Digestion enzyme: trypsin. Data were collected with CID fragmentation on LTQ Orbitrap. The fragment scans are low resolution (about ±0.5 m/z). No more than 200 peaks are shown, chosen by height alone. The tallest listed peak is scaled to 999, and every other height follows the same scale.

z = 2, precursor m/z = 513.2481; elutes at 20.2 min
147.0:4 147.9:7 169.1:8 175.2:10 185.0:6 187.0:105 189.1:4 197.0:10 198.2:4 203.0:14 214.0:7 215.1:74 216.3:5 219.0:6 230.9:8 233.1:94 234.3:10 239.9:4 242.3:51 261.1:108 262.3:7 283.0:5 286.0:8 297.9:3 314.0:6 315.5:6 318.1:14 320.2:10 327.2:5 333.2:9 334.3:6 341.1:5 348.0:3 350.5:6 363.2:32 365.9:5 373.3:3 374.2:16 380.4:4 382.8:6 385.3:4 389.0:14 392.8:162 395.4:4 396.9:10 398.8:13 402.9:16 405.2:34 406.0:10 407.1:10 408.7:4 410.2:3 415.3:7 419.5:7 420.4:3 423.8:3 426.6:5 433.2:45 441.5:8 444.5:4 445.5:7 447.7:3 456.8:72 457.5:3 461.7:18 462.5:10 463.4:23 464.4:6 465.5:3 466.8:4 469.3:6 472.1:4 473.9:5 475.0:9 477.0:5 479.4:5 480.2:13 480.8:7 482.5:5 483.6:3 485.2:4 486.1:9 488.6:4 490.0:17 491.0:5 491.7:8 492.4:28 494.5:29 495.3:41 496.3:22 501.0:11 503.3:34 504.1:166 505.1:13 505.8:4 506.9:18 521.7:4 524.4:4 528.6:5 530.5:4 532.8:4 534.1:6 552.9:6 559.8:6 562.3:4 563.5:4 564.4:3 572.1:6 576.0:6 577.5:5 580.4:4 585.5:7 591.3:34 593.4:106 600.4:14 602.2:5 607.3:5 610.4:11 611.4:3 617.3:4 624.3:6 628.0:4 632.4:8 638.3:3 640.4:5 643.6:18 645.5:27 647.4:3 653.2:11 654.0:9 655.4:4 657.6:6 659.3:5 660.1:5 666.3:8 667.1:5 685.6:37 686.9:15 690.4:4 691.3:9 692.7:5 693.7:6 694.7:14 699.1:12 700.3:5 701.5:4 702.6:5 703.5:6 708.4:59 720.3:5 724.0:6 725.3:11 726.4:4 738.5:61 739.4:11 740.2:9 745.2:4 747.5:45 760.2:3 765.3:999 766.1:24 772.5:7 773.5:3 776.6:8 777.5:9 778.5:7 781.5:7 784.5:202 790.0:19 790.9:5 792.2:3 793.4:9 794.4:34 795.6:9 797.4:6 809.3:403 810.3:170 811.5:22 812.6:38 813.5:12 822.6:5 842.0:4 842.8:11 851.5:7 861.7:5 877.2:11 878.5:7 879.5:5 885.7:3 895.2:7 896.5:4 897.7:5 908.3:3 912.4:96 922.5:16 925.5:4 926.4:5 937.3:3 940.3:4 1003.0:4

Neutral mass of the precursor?
From (m/z − 1.00728) × 2 we get 1024.482 Da.

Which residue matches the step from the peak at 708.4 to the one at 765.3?
Observed difference: 56.9. Matching residue: glycine (G). Residue mass: 57.0.

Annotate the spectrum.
{"363.2": "y3 +TSR", "492.4": "y4 +E", "593.4": "y5 +T", "708.4": "y6 +D", "765.3": "y7 +G", "912.4": "y8 +F", "456.8": "y8^2", "261.1": "b2 +LF", "433.2": "b4 +GD", "645.5": "b6-H2O", "233.1": "a2", "405.2": "a4", "504.1": "precursor-H2O^2"}

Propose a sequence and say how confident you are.
LFGDTETSR (prob. 99%)

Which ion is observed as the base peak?
m/z 765.3 represents y7, namely the last 7 residues (GDTETSR), charge 1+.

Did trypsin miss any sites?
There are none.

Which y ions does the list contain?
y3, y4, y5, y6, y7 and y8.

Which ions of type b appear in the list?
b2 and b4.